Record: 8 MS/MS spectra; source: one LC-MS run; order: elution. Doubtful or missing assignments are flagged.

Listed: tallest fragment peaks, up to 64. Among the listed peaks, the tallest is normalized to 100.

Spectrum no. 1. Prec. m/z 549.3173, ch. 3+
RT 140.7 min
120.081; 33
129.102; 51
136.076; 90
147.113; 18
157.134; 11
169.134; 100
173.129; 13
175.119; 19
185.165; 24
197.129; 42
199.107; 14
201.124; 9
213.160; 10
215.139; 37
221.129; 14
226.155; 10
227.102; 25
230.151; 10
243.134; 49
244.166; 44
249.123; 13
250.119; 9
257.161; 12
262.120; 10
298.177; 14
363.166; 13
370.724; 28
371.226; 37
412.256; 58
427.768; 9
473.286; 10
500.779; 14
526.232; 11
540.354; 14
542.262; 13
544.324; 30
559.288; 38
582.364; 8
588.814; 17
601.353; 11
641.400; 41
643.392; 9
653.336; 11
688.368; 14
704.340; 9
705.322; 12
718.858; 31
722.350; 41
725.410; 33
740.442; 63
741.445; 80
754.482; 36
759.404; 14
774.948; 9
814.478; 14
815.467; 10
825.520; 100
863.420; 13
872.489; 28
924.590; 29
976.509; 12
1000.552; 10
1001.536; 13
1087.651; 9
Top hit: PVTFNYVALTKPAPK (99%)
Calculated mass: 1644.9239 Da; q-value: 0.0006; Neutral mass: 1644.930 Da; Order taken from the database: P12-A13
Ions assigned:
120.081; 33 "imm(F)"
129.102; 51 "y1-H2O"
136.076; 90 "imm(Y)"
147.113; 18 "y1"
157.134; 11 "none"
169.134; 100 "a2"
173.129; 13 "int VT-CO"
175.119; 19 "none"
185.165; 24 "none"
197.129; 42 "b2"
199.107; 14 "none"
201.124; 9 "int VT"
213.160; 10 "none"
215.139; 37 "int LT"
221.129; 14 "int TF-CO"
226.155; 10 "y2-H2O"
227.102; 25 "none"
230.151; 10 "int TK"
243.134; 49 "none"
244.166; 44 "y2"
249.123; 13 "int TF"
250.119; 9 "none"
257.161; 12 "none"
262.120; 10 "int FN"
298.177; 14 "b3"
363.166; 13 "int TFN"
370.724; 28 "none"
371.226; 37 "none"
412.256; 58 "y4"
427.768; 9 "none"
473.286; 10 "none"
500.779; 14 "none"
526.232; 11 "int TFNY"
540.354; 14 "y5"
542.262; 13 "b5-NH3"
544.324; 30 "none"
559.288; 38 "b5"
582.364; 8 "none"
588.814; 17 "none"
601.353; 11 "y11(2+)"
641.400; 41 "y6"
643.392; 9 "none"
653.336; 11 "none"
688.368; 14 "none"
704.340; 9 "b6-H2O"
705.322; 12 "b6-NH3"
718.858; 31 "none"
722.350; 41 "b6"
725.410; 33 "y13(2+)"
740.442; 63 "none"
741.445; 80 "none"
754.482; 36 "y7"
759.404; 14 "none"
774.948; 9 "y14(2+)"
814.478; 14 "none"
815.467; 10 "none"
825.520; 100 "y8"
863.420; 13 "none"
872.489; 28 "none"
924.590; 29 "y9"
976.509; 12 "none"
1000.552; 10 "none"
1001.536; 13 "none"
1087.651; 9 "y10"

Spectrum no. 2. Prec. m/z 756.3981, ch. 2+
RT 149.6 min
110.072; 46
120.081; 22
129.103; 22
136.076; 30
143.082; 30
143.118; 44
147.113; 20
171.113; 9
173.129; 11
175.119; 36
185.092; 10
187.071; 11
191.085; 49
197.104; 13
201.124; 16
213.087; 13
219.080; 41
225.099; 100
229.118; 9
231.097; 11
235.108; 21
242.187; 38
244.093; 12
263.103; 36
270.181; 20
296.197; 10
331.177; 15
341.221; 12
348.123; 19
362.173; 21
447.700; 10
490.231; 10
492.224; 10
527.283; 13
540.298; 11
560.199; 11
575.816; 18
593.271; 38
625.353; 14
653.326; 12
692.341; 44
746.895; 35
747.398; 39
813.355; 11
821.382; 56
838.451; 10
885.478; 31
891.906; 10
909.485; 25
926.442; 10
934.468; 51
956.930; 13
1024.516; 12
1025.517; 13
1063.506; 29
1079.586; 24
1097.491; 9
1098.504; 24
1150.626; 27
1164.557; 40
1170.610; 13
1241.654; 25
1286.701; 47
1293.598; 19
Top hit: DFVAGLAK(+57.02)SDLYR (70%)
Neutral mass: 1510.782 Da
Ions assigned:
110.072; 46 "none"
120.081; 22 "imm(F)"
129.103; 22 "none"
136.076; 30 "imm(Y)"
143.082; 30 "none"
143.118; 44 "none"
147.113; 20 "none"
171.113; 9 "none"
173.129; 11 "none"
175.119; 36 "y1"
185.092; 10 "none"
187.071; 11 "none"
191.085; 49 "none"
197.104; 13 "none"
201.124; 16 "none"
213.087; 13 "none"
219.080; 41 "none"
225.099; 100 "none"
229.118; 9 "none"
231.097; 11 "none"
235.108; 21 "a2"
242.187; 38 "none"
244.093; 12 "none"
263.103; 36 "b2"
270.181; 20 "none"
296.197; 10 "none"
331.177; 15 "none"
341.221; 12 "int VAGL"
348.123; 19 "none"
362.173; 21 "b3"
447.700; 10 "none"
490.231; 10 "b5"
492.224; 10 "none"
527.283; 13 "none"
540.298; 11 "y9(2+)"
560.199; 11 "none"
575.816; 18 "y10(2+)"
593.271; 38 "none"
625.353; 14 "y11(2+)"
653.326; 12 "y5"
692.341; 44 "none"
746.895; 35 "none"
747.398; 39 "precursor-H2O(2+)"
813.355; 11 "none"
821.382; 56 "none"
838.451; 10 "y6"
885.478; 31 "none"
891.906; 10 "none"
909.485; 25 "y7"
926.442; 10 "none"
934.468; 51 "none"
956.930; 13 "none"
1024.516; 12 "none"
1025.517; 13 "none"
1063.506; 29 "none"
1079.586; 24 "y9"
1097.491; 9 "none"
1098.504; 24 "none"
1150.626; 27 "y10"
1164.557; 40 "none"
1170.610; 13 "none"
1241.654; 25 "none"
1286.701; 47 "none"
1293.598; 19 "none"

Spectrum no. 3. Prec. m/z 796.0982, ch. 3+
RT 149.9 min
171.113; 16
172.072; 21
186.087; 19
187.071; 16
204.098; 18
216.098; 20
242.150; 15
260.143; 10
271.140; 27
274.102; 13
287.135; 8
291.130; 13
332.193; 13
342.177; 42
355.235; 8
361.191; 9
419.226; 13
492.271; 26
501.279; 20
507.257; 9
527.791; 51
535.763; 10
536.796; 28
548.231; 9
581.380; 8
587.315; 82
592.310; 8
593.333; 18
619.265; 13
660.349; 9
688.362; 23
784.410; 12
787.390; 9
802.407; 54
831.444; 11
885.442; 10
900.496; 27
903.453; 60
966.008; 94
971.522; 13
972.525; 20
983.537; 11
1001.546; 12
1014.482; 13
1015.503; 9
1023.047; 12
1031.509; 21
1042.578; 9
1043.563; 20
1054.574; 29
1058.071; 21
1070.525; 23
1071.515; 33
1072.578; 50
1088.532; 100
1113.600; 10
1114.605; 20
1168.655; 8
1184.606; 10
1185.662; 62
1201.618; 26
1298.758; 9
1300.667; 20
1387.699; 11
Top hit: AVAIMK(+57.02)SAATALIGQTNTPASGGAK (55%); alternatively AVAIM(+57.02)KSAATALIGQTNTPASGGAK (20%)
Neutral mass: 2385.273 Da
Ions assigned under the best match:
171.113; 16 "b2"
172.072; 21 "none"
186.087; 19 "int GQ"
187.071; 16 "none"
204.098; 18 "none"
216.098; 20 "int TN"
242.150; 15 "b3"
260.143; 10 "none"
271.140; 27 "none"
274.102; 13 "none"
287.135; 8 "int GQT"
291.130; 13 "none"
332.193; 13 "y4"
342.177; 42 "none"
355.235; 8 "b4"
361.191; 9 "none"
419.226; 13 "y5"
492.271; 26 "b10-H2O(2+)"
501.279; 20 "b10(2+)"
507.257; 9 "y11-H2O(2+)"
527.791; 51 "b11-H2O(2+)"
535.763; 10 "y12-H2O(2+)"
536.796; 28 "b11(2+)"
548.231; 9 "none"
581.380; 8 "none"
587.315; 82 "y7"
592.310; 8 "y13-H2O(2+)"
593.333; 18 "b12(2+)"
619.265; 13 "none"
660.349; 9 "none"
688.362; 23 "y8"
784.410; 12 "none"
787.390; 9 "none"
802.407; 54 "y9"
831.444; 11 "none"
885.442; 10 "y10-H2O"
900.496; 27 "b9"
903.453; 60 "y10"
966.008; 94 "none"
971.522; 13 "none"
972.525; 20 "none"
983.537; 11 "b10-H2O"
1001.546; 12 "b10"
1014.482; 13 "y11-NH3"
1015.503; 9 "none"
1023.047; 12 "none"
1031.509; 21 "y11"
1042.578; 9 "none"
1043.563; 20 "none"
1054.574; 29 "b11-H2O"
1058.071; 21 "none"
1070.525; 23 "y12-H2O"
1071.515; 33 "y12-NH3"
1072.578; 50 "b11"
1088.532; 100 "y12"
1113.600; 10 "none"
1114.605; 20 "none"
1168.655; 8 "none"
1184.606; 10 "none"
1185.662; 62 "b12"
1201.618; 26 "y13"
1298.758; 9 "b13"
1300.667; 20 "none"
1387.699; 11 "none"

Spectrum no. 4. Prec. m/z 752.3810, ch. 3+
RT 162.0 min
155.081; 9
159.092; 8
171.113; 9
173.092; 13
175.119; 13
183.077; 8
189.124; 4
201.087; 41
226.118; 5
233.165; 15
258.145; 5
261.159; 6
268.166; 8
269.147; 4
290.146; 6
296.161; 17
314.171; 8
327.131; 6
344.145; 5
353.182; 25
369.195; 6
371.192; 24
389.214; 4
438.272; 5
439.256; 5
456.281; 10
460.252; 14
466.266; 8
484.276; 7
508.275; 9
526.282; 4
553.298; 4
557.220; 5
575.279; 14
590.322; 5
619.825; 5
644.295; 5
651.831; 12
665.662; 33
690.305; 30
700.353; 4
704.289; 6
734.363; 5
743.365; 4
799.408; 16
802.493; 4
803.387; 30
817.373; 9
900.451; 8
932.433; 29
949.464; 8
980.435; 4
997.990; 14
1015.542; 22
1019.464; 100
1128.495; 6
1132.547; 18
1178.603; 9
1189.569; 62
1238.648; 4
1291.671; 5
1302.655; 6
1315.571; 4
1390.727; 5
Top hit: IFPGGDTEFLYPK(+57.02)DGVVSEK (30%); alternatively IFPGGDTEFLYPKD(+57.02)GVVSEK (5%)
Neutral mass: 2254.121 Da
Ions assigned under the best match:
155.081; 9 "none"
159.092; 8 "none"
171.113; 9 "none"
173.092; 13 "y3-H2O(2+)"
175.119; 13 "none"
183.077; 8 "none"
189.124; 4 "none"
201.087; 41 "none"
226.118; 5 "none"
233.165; 15 "a2"
258.145; 5 "y2-H2O"
261.159; 6 "b2"
268.166; 8 "none"
269.147; 4 "none"
290.146; 6 "none"
296.161; 17 "none"
314.171; 8 "none"
327.131; 6 "none"
344.145; 5 "none"
353.182; 25 "none"
369.195; 6 "none"
371.192; 24 "none"
389.214; 4 "none"
438.272; 5 "none"
439.256; 5 "none"
456.281; 10 "none"
460.252; 14 "none"
466.266; 8 "none"
484.276; 7 "none"
508.275; 9 "y9(2+)"
526.282; 4 "none"
553.298; 4 "none"
557.220; 5 "none"
575.279; 14 "none"
590.322; 5 "none"
619.825; 5 "none"
644.295; 5 "none"
651.831; 12 "none"
665.662; 33 "y18(3+)"
690.305; 30 "none"
700.353; 4 "none"
704.289; 6 "none"
734.363; 5 "none"
743.365; 4 "none"
799.408; 16 "none"
802.493; 4 "none"
803.387; 30 "none"
817.373; 9 "b8"
900.451; 8 "none"
932.433; 29 "none"
949.464; 8 "y17(2+)"
980.435; 4 "none"
997.990; 14 "y18(2+)"
1015.542; 22 "y9"
1019.464; 100 "none"
1128.495; 6 "none"
1132.547; 18 "none"
1178.603; 9 "y10"
1189.569; 62 "none"
1238.648; 4 "none"
1291.671; 5 "none"
1302.655; 6 "none"
1315.571; 4 "none"
1390.727; 5 "none"

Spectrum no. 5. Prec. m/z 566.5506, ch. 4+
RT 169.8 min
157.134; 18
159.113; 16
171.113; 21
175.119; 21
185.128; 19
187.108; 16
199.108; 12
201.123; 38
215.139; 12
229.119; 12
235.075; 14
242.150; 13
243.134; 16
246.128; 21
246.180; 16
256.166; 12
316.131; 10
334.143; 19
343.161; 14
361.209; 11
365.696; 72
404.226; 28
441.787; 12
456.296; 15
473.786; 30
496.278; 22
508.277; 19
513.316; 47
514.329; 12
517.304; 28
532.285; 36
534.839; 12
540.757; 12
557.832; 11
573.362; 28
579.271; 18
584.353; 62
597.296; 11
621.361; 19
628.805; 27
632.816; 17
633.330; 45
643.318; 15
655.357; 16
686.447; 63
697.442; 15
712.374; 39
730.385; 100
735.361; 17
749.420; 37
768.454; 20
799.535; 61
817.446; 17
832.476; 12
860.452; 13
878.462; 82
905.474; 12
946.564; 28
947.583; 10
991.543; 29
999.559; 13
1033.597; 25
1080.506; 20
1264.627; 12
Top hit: C(+57.02)LN(+0.98)GLKETYIALGVPTQSAAR (80%)
Neutral mass: 2262.173 Da
Ions assigned:
157.134; 18 "none"
159.113; 16 "none"
171.113; 21 "none"
175.119; 21 "y1"
185.128; 19 "none"
187.108; 16 "none"
199.108; 12 "none"
201.123; 38 "none"
215.139; 12 "none"
229.119; 12 "none"
235.075; 14 "none"
242.150; 13 "int ALG"
243.134; 16 "none"
246.128; 21 "a2"
246.180; 16 "none"
256.166; 12 "none"
316.131; 10 "none"
334.143; 19 "none"
343.161; 14 "none"
361.209; 11 "none"
365.696; 72 "y7(2+)"
404.226; 28 "y4"
441.787; 12 "none"
456.296; 15 "none"
473.786; 30 "none"
496.278; 22 "none"
508.277; 19 "none"
513.316; 47 "none"
514.329; 12 "none"
517.304; 28 "none"
532.285; 36 "y5"
534.839; 12 "none"
540.757; 12 "b9(2+)"
557.832; 11 "none"
573.362; 28 "none"
579.271; 18 "none"
584.353; 62 "none"
597.296; 11 "b10(2+)"
621.361; 19 "none"
628.805; 27 "none"
632.816; 17 "b11(2+)"
633.330; 45 "y6"
643.318; 15 "none"
655.357; 16 "none"
686.447; 63 "none"
697.442; 15 "none"
712.374; 39 "y7-H2O"
730.385; 100 "y7"
735.361; 17 "none"
749.420; 37 "none"
768.454; 20 "none"
799.535; 61 "none"
817.446; 17 "none"
832.476; 12 "none"
860.452; 13 "none"
878.462; 82 "none"
905.474; 12 "none"
946.564; 28 "none"
947.583; 10 "none"
991.543; 29 "none"
999.559; 13 "y10"
1033.597; 25 "none"
1080.506; 20 "b9"
1264.627; 12 "b11"

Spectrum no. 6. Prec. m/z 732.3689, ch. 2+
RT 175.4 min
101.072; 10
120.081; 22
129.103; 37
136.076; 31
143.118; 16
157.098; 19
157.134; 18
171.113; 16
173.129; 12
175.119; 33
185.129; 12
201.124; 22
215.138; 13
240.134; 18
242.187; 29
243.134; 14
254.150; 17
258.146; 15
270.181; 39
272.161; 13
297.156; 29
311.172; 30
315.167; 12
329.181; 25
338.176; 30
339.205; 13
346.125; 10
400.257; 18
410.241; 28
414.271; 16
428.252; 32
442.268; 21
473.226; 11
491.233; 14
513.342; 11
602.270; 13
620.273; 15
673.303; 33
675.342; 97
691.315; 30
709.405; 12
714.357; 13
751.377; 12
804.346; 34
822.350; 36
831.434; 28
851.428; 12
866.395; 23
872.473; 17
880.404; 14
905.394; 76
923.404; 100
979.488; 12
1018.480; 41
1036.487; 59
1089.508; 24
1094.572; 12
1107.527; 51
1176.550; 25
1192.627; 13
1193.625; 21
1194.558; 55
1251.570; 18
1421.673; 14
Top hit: no reliable match
Neutral mass: 1462.723 Da

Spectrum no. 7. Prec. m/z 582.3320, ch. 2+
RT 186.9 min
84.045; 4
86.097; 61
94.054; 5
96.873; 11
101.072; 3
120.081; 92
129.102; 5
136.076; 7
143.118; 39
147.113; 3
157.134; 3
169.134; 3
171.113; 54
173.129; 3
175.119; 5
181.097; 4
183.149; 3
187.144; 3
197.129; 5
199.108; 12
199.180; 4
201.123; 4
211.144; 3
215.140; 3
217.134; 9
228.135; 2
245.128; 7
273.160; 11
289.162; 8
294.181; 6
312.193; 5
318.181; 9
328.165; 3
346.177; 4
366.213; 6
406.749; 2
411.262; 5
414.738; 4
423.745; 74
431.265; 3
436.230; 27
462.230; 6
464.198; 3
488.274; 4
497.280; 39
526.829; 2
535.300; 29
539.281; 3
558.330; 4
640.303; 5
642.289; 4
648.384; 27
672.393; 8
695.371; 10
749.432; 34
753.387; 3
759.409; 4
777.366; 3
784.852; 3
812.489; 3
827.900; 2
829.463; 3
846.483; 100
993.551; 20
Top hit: AVFPTLVFGGR (99%)
Calculated mass: 1162.6499 Da; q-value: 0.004; Neutral mass: 1162.649 Da; Order taken from the database: A1-V2
Ions assigned:
84.045; 4 "none"
86.097; 61 "imm(L/I)"
94.054; 5 "none"
96.873; 11 "none"
101.072; 3 "none"
120.081; 92 "imm(F)"
129.102; 5 "none"
136.076; 7 "none"
143.118; 39 "a2"
147.113; 3 "none"
157.134; 3 "none"
169.134; 3 "none"
171.113; 54 "b2"
173.129; 3 "none"
175.119; 5 "y1"
181.097; 4 "int PT-H2O"
183.149; 3 "none"
187.144; 3 "int TL-CO"
197.129; 5 "int TL-H2O"
199.108; 12 "int PT"
199.180; 4 "none"
201.123; 4 "none"
211.144; 3 "none"
215.140; 3 "int TL"
217.134; 9 "int FP-CO"
228.135; 2 "none"
245.128; 7 "int FP"
273.160; 11 "none"
289.162; 8 "y3"
294.181; 6 "int PTL-H2O"
312.193; 5 "int PTL"
318.181; 9 "b3"
328.165; 3 "int FPT-H2O"
346.177; 4 "int FPT"
366.213; 6 "y7-H2O(2+)"
406.749; 2 "none"
411.262; 5 "int PTLV"
414.738; 4 "y8-H2O(2+)"
423.745; 74 "y8(2+)"
431.265; 3 "none"
436.230; 27 "y4"
462.230; 6 "none"
464.198; 3 "none"
488.274; 4 "y9-H2O(2+)"
497.280; 39 "y9(2+)"
526.829; 2 "none"
535.300; 29 "y5"
539.281; 3 "none"
558.330; 4 "int PTLVF"
640.303; 5 "none"
642.289; 4 "none"
648.384; 27 "y6"
672.393; 8 "none"
695.371; 10 "none"
749.432; 34 "y7"
753.387; 3 "none"
759.409; 4 "none"
777.366; 3 "none"
784.852; 3 "none"
812.489; 3 "none"
827.900; 2 "none"
829.463; 3 "y8-NH3"
846.483; 100 "y8"
993.551; 20 "y9"

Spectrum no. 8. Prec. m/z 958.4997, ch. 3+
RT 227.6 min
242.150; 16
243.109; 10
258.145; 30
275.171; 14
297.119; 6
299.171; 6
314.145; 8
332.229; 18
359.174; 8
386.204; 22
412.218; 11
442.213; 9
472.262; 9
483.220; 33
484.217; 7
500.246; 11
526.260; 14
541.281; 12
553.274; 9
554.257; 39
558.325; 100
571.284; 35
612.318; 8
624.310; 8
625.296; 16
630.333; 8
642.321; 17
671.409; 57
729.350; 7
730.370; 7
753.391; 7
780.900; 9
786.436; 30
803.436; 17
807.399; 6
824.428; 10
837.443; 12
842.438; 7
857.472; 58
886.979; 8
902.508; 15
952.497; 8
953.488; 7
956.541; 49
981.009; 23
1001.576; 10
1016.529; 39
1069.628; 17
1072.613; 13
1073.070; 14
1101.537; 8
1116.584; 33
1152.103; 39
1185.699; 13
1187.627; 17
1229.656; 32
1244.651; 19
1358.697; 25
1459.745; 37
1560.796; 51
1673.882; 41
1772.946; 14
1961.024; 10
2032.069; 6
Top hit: SGLQNAASIAGMVLTTEC(+57.02)IVADLPEK(+57.02)K (70%)
Neutral mass: 2872.477 Da
Ions assigned:
242.150; 16 "int LQ"
243.109; 10 "int QN"
258.145; 30 "b3"
275.171; 14 "none"
297.119; 6 "none"
299.171; 6 "int GLQ"
314.145; 8 "int QNA"
332.229; 18 "y2"
359.174; 8 "int AGMV"
386.204; 22 "b4"
412.218; 11 "int PEK(+57.02)"
442.213; 9 "none"
472.262; 9 "none"
483.220; 33 "b5-NH3"
484.217; 7 "none"
500.246; 11 "b5"
526.260; 14 "none"
541.281; 12 "none"
553.274; 9 "b6-H2O"
554.257; 39 "b6-NH3"
558.325; 100 "y4"
571.284; 35 "b6"
612.318; 8 "none"
624.310; 8 "b7-H2O"
625.296; 16 "b7-NH3"
630.333; 8 "none"
642.321; 17 "b7"
671.409; 57 "y5"
729.350; 7 "b8"
730.370; 7 "none"
753.391; 7 "none"
780.900; 9 "y13(2+)"
786.436; 30 "y6"
803.436; 17 "none"
807.399; 6 "none"
824.428; 10 "b9-H2O"
837.443; 12 "y14(2+)"
842.438; 7 "b9"
857.472; 58 "y7"
886.979; 8 "y15(2+)"
902.508; 15 "none"
952.497; 8 "y16(2+)"
953.488; 7 "none"
956.541; 49 "y8"
981.009; 23 "y17(2+)"
1001.576; 10 "none"
1016.529; 39 "y18(2+)"
1069.628; 17 "y9"
1072.613; 13 "none"
1073.070; 14 "y19(2+)"
1101.537; 8 "b12"
1116.584; 33 "y20(2+)"
1152.103; 39 "y21(2+)"
1185.699; 13 "none"
1187.627; 17 "y22(2+)"
1229.656; 32 "y10"
1244.651; 19 "y23(2+)"
1358.697; 25 "y11"
1459.745; 37 "y12"
1560.796; 51 "y13"
1673.882; 41 "y14"
1772.946; 14 "y15"
1961.024; 10 "y17"
2032.069; 6 "none"

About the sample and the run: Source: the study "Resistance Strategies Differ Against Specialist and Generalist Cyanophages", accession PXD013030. The sample: organism: Synechococcus; treatment: cyanophage infection. Cleaved with trypsin. Fragment spectra were generated by HCD and measured on Q Exactive.